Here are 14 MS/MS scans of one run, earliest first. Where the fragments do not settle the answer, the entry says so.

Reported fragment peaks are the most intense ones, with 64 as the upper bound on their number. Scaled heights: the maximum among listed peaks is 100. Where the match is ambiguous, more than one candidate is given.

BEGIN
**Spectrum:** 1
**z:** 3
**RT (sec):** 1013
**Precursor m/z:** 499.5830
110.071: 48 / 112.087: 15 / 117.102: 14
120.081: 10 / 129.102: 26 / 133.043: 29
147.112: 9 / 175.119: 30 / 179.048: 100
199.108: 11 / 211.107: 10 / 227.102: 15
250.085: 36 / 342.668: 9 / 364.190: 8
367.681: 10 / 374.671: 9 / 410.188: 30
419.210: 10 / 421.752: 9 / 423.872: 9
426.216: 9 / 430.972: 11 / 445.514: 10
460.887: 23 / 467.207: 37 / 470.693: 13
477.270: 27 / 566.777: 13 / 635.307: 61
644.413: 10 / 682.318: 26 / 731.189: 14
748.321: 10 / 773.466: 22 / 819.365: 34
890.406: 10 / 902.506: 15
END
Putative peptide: VQHK[+114.0429]AHGFSSER (98%)
Precursor mass error: -0.6 ppm; Intensity explained: 37%; From protein: TNFAIP3 interacting protein 3 (Tnip3, A0A1D5RMN0); Precursor neutral mass: 1495.727 Da
Fragment matches: 175.119 is y1+, 682.318 is y6+, 819.365 is y7+, 410.188 is y7++, 890.406 is y8+, 566.777 is y9++, 635.307 is y10++, 423.872 is y10+++, 211.107 is b2-NH3+, 110.071 is imm. H, 112.087 is imm. R-NH3, 120.081 is imm. F

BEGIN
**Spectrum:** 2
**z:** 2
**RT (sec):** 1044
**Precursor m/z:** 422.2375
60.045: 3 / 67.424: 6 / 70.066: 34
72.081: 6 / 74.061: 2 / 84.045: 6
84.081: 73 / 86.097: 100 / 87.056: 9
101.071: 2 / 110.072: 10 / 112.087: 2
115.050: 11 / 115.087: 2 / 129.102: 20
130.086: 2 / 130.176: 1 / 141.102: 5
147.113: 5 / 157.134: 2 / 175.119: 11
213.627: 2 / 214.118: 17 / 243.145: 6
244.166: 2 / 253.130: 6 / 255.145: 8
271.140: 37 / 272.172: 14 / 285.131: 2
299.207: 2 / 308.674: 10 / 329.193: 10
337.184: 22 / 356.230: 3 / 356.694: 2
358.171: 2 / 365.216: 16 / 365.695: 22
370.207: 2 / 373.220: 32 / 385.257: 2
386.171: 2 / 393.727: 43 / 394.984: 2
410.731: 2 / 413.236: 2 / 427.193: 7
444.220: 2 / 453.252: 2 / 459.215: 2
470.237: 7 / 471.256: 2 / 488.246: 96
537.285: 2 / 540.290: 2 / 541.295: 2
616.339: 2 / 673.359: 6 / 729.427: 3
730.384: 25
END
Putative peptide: NIKDTPR (50%) / anything else (50%)
Precursor neutral mass: 842.460 Da
Fragment matches: 175.119 is y1+, 272.172 is y2+, 373.220 is y3+, 488.246 is y4+, 616.339 is y5+, 308.674 is y5++, 729.427 is y6+, 365.216 is y6++, 356.230 is b3+, 471.256 is b4+, 255.145 is y2-NH3+, 470.237 is y4-H2O+, 87.056 is a1+, 413.236 is p-H2O++, 70.066 is imm. P, 74.061 is imm. T, 84.081 is imm. K-NH3, 86.097 is imm. L/I, 112.087 is imm. R-NH3

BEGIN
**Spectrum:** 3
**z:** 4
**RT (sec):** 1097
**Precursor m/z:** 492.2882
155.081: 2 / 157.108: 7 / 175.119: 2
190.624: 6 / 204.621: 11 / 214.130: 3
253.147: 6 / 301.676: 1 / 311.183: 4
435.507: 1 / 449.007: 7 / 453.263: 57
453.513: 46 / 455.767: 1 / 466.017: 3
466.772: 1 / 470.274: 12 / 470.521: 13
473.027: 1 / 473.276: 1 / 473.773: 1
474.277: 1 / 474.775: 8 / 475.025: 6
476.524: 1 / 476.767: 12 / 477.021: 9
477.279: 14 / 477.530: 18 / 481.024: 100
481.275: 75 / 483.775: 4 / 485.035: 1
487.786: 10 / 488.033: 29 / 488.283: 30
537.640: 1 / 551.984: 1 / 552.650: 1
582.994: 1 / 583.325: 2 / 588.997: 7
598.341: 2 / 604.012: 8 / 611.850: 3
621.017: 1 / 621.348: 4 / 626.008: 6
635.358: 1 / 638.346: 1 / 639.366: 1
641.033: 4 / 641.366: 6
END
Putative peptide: no reliable match
Precursor neutral mass: 1965.124 Da

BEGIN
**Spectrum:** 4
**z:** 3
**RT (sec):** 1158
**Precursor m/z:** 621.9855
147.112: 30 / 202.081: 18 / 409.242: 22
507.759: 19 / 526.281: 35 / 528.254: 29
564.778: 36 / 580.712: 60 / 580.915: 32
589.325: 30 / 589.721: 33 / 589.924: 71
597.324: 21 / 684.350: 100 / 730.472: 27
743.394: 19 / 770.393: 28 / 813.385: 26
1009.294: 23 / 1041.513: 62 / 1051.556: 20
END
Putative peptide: RVENGQEPAIK[+114.0429]HESR (90%)
Precursor mass error: -0.0 ppm; Intensity explained: 32%; From protein: Double-stranded RNA-specific adenosine deaminase (Adar, Q99MU3); Precursor neutral mass: 1862.935 Da
Fragment matches: 528.254 is y4+, 770.393 is y5+, 1051.556 is y8+, 526.281 is y8++, 684.350 is b6+, 813.385 is b7+

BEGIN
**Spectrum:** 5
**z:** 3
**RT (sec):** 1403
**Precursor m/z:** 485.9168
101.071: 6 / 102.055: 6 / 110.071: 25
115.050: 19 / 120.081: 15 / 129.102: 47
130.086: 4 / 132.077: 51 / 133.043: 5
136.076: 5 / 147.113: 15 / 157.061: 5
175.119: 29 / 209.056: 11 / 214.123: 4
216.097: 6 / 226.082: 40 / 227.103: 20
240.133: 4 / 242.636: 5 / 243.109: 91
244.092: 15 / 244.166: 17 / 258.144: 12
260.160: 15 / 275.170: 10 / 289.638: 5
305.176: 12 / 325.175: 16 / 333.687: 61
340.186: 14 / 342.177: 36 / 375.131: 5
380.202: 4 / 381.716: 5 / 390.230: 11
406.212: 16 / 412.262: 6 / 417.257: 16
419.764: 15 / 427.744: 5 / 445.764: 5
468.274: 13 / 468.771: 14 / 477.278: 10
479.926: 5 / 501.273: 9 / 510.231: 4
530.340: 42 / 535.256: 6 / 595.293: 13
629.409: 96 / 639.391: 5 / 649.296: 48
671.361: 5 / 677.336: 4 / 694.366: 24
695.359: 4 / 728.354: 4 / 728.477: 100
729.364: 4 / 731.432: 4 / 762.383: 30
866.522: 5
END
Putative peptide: HK[+114.0429]SQVINEMQK (99%)
Precursor mass error: -1.0 ppm; Intensity explained: 24%; From protein: Autophagy protein 5 (Atg5, Q99J83); Precursor neutral mass: 1454.729 Da
Fragment matches: 147.113 is y1+, 275.170 is y2+, 406.212 is y3+, 535.256 is y4+, 649.296 is y5+, 762.383 is y6+, 380.202 is b2+, 595.293 is b4+, 694.366 is b5+, 129.102 is y1-H2O+, 130.086 is y1-NH3+, 258.144 is y2-NH3+, 289.638 is b4-NH3++, 677.336 is b5-NH3+, 101.071 is imm. Q, 102.055 is imm. E, 110.071 is imm. H

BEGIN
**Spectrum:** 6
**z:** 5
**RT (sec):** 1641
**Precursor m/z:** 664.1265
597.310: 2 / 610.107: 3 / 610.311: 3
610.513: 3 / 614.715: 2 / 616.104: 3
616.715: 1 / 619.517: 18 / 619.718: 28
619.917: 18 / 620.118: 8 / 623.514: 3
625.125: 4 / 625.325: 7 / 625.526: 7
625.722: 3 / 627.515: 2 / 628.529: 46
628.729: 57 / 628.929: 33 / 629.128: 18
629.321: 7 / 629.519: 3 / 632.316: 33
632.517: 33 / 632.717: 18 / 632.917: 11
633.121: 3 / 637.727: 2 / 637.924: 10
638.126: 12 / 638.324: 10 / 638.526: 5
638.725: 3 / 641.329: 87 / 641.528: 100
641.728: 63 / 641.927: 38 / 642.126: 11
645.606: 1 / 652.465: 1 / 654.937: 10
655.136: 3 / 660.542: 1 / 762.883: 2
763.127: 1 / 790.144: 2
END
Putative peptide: no confident match
Precursor neutral mass: 3315.596 Da

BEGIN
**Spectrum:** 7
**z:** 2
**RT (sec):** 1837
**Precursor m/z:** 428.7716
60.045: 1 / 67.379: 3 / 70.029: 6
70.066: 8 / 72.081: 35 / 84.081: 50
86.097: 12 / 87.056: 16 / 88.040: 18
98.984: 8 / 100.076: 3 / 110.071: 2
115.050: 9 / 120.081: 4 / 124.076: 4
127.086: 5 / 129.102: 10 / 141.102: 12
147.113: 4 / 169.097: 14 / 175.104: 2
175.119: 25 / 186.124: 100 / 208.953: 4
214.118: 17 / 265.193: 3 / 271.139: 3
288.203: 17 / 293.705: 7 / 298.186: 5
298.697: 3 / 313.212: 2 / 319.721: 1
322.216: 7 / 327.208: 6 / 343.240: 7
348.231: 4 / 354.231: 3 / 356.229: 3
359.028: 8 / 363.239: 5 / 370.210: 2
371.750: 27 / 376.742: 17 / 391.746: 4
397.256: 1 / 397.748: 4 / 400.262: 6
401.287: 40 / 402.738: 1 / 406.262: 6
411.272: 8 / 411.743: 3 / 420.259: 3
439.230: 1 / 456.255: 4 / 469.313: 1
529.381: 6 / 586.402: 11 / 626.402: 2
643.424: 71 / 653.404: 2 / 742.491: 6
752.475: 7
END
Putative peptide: unknown
Precursor neutral mass: 855.529 Da

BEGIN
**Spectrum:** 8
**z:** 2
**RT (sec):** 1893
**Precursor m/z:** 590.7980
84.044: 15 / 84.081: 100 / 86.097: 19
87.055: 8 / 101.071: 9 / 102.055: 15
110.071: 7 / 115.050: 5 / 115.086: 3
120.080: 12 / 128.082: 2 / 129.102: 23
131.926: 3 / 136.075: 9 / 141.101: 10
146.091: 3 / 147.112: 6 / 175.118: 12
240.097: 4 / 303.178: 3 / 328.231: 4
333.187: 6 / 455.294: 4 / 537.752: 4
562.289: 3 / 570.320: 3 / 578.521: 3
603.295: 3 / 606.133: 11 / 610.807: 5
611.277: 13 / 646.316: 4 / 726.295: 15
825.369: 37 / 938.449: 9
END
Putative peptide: K[+114.0429]LVDYDSAR (80%) / anything else (20%)
Precursor neutral mass: 1179.581 Da
Fragment matches: 175.118 is y1+, 333.187 is y3+, 611.277 is y5+, 726.295 is y6+, 825.369 is y7+, 938.449 is y8+, 455.294 is b3+, 570.320 is b4+, 328.231 is a2+, 86.097 is imm. L/I, 136.075 is imm. Y

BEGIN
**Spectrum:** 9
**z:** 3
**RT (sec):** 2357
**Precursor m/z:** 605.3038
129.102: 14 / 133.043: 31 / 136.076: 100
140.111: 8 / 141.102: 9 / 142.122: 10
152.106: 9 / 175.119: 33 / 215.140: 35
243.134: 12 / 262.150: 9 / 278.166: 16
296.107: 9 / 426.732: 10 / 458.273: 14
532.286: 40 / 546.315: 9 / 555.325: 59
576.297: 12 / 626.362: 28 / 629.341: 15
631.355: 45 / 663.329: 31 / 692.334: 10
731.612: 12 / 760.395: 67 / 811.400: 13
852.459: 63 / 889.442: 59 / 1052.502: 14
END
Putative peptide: IEC[+57.0215]GPK[+114.0429]YPEAPPSVR (95%)
Precursor mass error: +3.7 ppm; Intensity explained: 50%; Precursor neutral mass: 1812.890 Da
Fragment matches: 175.119 is y1+, 458.273 is y4+, 555.325 is y5+, 278.166 is y5++, 626.362 is y6+, 852.459 is y8+, 426.732 is y8++, 243.134 is b2+, 215.140 is a2+, 133.043 is imm. C(cam), 136.076 is imm. Y

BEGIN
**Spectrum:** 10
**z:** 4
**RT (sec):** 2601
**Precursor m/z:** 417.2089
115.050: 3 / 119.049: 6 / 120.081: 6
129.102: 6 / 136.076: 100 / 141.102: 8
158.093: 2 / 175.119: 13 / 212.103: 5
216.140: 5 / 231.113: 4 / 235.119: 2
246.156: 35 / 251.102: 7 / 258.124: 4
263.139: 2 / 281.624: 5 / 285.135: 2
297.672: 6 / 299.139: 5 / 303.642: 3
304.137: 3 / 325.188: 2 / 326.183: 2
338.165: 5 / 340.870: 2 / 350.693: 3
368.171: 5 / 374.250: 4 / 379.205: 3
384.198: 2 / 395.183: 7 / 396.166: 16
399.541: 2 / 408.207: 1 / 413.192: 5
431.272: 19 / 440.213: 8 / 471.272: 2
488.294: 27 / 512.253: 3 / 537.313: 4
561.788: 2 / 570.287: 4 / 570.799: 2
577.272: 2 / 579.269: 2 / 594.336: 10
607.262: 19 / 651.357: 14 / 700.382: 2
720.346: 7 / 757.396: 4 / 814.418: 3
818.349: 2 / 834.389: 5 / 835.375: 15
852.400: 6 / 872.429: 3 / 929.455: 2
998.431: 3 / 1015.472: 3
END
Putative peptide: not identified
Precursor neutral mass: 1664.806 Da

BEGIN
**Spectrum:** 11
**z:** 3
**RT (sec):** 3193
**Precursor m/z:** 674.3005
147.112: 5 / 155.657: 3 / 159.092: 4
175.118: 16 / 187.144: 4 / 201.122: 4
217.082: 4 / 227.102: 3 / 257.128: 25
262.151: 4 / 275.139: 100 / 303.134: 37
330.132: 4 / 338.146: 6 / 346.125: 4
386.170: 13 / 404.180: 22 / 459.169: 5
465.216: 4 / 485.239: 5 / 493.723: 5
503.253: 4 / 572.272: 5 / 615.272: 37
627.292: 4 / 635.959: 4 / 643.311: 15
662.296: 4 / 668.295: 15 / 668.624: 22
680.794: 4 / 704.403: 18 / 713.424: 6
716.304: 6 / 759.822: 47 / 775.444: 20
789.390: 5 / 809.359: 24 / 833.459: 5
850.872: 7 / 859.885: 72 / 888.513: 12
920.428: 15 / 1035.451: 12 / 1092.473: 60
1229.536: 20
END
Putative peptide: no peptide assigned
Precursor neutral mass: 2019.880 Da

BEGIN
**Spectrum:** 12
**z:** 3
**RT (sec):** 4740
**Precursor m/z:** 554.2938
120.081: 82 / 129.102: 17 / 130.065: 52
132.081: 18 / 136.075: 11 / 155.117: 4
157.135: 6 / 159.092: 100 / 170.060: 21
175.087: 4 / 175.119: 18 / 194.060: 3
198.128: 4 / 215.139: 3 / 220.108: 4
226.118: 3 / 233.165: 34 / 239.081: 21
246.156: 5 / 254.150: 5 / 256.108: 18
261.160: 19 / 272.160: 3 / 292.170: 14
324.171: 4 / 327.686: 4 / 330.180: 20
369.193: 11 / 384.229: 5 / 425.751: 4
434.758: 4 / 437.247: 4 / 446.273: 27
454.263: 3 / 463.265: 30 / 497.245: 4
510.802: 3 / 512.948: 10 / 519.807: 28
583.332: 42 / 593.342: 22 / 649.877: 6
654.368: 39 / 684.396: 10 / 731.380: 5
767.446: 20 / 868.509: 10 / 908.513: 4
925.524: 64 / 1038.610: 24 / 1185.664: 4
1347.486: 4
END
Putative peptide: no peptide assigned
Precursor neutral mass: 1659.860 Da

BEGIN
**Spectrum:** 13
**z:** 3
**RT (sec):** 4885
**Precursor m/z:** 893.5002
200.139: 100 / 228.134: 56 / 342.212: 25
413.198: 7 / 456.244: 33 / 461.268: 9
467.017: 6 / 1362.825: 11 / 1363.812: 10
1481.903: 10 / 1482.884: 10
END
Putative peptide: NILDINTGVQEPPRPLFSLIK[+114.0429]VT (60%) / anything else (40%)
Precursor neutral mass: 2677.479 Da
Fragment matches: 461.268 is y3+, 1481.903 is y12+, 228.134 is b2+, 456.244 is b4+, 200.139 is a2+, 342.212 is internal K[+114.0429]V

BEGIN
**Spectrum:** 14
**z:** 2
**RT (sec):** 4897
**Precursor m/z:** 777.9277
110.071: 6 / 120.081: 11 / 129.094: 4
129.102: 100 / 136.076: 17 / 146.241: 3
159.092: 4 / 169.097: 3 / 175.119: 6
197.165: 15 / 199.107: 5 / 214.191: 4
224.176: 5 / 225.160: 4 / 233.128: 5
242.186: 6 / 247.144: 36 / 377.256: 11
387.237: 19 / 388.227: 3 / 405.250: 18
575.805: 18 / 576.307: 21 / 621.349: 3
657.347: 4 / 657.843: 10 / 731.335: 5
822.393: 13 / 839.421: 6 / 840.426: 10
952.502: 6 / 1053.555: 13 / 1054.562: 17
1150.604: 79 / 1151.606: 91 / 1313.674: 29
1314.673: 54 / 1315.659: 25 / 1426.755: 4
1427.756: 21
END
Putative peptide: KIYMTRK[+114.0429]LMEK (30%) / KIYMTRKLMEK[+114.0429] (30%) / anything else (40%)
These differ only in where the modification sits.
Precursor neutral mass: 1553.841 Da
Fragment matches under the best match: 1150.604 is y8+, 575.805 is y8++, 1313.674 is y9+, 657.347 is y9++, 1426.755 is y10+, 242.186 is b2+, 405.250 is b3+, 129.102 is y1-H2O+, 224.176 is b2-H2O+, 225.160 is b2-NH3+, 387.237 is b3-H2O+, 388.227 is b3-NH3+, 214.191 is a2+, 377.256 is a3+, 136.076 is imm. Y, 576.307 is y8++ isotope, 1151.606 is y8+ isotope

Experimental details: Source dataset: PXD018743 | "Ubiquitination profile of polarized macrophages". The material is from Mus musculus. Sample details: material: macrophages; treatment: lipopolysaccharide; extract: K-ε-GG ubiquitin remnant peptide enrichment. The sample was digested using trypsin. The fragmentation method was HCD, and the measurements were made on Q Exactive.